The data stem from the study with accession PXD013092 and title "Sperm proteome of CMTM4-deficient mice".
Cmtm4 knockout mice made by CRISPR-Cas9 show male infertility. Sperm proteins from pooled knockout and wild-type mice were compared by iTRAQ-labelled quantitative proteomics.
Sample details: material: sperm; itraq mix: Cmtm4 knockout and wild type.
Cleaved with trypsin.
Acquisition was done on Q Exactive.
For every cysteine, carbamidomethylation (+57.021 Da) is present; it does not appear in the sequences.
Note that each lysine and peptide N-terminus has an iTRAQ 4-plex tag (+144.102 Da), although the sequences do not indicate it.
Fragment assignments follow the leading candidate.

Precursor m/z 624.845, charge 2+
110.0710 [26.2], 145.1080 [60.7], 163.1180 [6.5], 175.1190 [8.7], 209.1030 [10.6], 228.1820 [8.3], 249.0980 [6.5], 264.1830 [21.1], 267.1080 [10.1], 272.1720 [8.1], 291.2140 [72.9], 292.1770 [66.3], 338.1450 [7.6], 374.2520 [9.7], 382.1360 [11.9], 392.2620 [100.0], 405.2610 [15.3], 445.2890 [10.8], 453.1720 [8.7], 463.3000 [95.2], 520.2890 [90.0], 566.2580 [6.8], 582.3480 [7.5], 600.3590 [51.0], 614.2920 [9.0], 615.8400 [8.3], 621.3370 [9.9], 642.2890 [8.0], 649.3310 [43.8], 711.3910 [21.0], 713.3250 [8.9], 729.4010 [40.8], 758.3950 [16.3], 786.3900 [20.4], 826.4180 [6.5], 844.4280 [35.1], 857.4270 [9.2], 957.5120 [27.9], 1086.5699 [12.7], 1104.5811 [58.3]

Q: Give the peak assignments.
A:
291.2140  y1
392.2620  y2
463.3000  y3
600.3590  y4
729.4010  y5
844.4280  y6
957.5120  y7
292.1770  b1
405.2610  b2
520.2890  b3
649.3310  b4
786.3900  b5
857.4270  b6
374.2520  y2-H2O
445.2890  y3-H2O
582.3480  y4-H2O
711.3910  y5-H2O
826.4180  y6-H2O
264.1830  a1
621.3370  a4
758.3950  a5
615.8400  parent-H2O 2+
209.1030  HA internal
249.0980  EH-H2O internal
267.1080  EH internal
338.1450  EHA internal
382.1360  DEH internal
453.1720  DEHA internal
110.0710  immonium H
145.1080  tag ion

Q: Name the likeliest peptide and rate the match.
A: FIDEHATK
P(correct): 99%